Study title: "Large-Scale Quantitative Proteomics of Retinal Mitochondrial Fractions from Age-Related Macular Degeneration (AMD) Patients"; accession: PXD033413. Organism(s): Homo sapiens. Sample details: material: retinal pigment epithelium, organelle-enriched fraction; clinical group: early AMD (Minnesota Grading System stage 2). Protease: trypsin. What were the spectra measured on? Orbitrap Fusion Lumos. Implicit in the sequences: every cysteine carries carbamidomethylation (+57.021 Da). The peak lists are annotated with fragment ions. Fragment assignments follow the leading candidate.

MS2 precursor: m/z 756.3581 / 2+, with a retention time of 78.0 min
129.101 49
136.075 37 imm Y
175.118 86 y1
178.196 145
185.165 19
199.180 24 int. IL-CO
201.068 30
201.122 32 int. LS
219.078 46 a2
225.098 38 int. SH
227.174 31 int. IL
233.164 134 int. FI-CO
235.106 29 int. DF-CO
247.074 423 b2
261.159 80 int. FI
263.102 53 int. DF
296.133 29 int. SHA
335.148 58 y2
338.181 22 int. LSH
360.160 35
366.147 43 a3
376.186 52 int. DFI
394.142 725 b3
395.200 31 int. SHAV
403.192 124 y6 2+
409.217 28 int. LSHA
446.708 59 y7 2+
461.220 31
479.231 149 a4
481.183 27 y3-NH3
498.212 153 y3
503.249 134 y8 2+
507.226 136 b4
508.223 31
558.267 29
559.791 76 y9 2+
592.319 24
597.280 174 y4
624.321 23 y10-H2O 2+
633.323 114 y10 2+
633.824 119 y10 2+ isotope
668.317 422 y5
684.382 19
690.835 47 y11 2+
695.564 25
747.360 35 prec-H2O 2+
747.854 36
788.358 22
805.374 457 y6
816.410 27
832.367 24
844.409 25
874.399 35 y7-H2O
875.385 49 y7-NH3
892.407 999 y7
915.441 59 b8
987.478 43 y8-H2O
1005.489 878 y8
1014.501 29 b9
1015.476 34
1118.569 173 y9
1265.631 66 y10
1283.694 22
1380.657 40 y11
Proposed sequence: MDFILSHAVYCR (confidence 0.99)
Elemental formula: C67H102N18O18S2
Calculated mass: 1510.7061 Da
Precursor mass error: -2.9 ppm
Bond coverage: 11 of 11
Species: Homo sapiens
Neutral mass: 1510.702 Da